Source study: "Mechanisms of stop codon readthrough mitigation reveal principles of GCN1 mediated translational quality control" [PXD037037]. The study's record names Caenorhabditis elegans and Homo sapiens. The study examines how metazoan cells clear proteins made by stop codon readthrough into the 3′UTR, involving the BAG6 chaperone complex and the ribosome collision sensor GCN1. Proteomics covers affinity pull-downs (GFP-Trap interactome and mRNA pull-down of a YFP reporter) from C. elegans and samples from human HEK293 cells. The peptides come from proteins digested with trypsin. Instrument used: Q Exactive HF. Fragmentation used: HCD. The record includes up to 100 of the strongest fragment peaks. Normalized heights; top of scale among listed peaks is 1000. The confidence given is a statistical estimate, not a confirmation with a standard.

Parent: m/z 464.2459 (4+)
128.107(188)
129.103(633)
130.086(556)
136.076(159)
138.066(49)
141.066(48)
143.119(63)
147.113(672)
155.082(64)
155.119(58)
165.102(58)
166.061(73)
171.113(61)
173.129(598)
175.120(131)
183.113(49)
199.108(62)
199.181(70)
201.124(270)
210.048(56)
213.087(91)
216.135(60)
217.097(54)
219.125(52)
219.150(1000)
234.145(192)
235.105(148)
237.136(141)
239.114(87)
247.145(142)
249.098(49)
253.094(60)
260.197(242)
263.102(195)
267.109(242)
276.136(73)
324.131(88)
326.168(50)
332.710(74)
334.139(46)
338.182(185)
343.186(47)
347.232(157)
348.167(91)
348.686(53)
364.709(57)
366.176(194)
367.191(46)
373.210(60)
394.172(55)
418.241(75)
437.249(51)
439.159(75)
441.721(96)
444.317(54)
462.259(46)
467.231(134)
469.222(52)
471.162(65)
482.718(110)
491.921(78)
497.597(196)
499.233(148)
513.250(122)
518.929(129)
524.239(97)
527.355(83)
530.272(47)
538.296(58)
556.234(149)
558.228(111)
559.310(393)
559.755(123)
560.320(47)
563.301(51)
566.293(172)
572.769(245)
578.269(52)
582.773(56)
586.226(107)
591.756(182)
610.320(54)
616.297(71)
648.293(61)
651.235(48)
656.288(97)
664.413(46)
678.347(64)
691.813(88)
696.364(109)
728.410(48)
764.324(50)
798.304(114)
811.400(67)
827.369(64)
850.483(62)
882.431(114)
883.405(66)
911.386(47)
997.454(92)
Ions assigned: 147.113 [y1 +K], 260.197 [y2 +L], 444.317 [y4 +AI], 728.410 [y6 +HM[+15.9949]], 364.709 [y6 2+], 518.929 [y13 3+], 201.124 [b2 +VT], 437.249 [b4 +VH], 219.125 [b4 2+], 566.293 [b5 +E], 129.103 [y1-H2O], 130.086 [y1-NH3], 527.355 [y5-CH4SO], 664.413 [y6-CH4SO], 332.710 [y6-CH4SO 2+], 513.250 [y9-NH3 2+], 183.113 [b2-H2O], 173.129 [a2], 538.296 [a5], 324.131 [internal ADH], 338.182 [internal TVH], 348.167 [internal VHE-H2O], 366.176 [internal VHE], 469.222 [internal HM[+15.9949]AI], 471.162 [internal ADHM[+15.9949]]
ID: VTVHEVFQADHM[+15.9949]AILK (prob. 0.99)
Mods: oxidation on M12; Formula: C83H132N22O24S; Intensity explained: 37%; Bonds covered: 8 of 15; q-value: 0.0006; Precursor neutral mass: 1852.954 Da